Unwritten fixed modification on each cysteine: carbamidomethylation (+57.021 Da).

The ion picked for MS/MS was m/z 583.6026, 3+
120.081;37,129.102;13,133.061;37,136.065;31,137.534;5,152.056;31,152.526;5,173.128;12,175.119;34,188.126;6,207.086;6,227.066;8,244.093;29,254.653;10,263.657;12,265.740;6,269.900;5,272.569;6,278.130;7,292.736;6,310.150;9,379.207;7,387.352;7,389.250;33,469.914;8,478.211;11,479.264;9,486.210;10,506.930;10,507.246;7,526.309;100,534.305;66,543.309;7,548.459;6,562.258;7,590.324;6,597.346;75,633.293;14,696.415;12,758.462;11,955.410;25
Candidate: DQMS[Phospho]HLFNVAHTLR (99%)
Mods: phosphorylation on S4; Chemical formula: C72H114N23O24PS; Precursor error: -0.3 ppm; Share of listed intensity explained: 54%; Bond coverage: 7 of 13; Protein: Multifunctional protein CAD (CAD, P27708); Residues: 1935-1948; Organism: Homo sapiens; Precursor neutral mass: 1747.786 Da; Order not shown by the fragments: D1-Q2, M3-L6, F7-N8, T12-L13
Peak annotations: imm(F) = 120.081; y1 = 175.119; b2-NH3 = 227.066; b2 = 244.093; y4-H2O^2 = 254.653; y4^2 = 263.657; int. AHT = 310.150; y3 = 389.250; b8-H3PO4^2 = 478.211; y8^2 = 479.264; y4 = 526.309; y5 = 597.346; y6 = 696.415; b8-H3PO4 = 955.410

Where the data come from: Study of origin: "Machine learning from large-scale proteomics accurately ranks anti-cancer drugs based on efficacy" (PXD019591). Species of origin: Homo sapiens. The sample: material: cancer cell line. The proteins had been digested by trypsin. The instrument was Q Exactive Plus.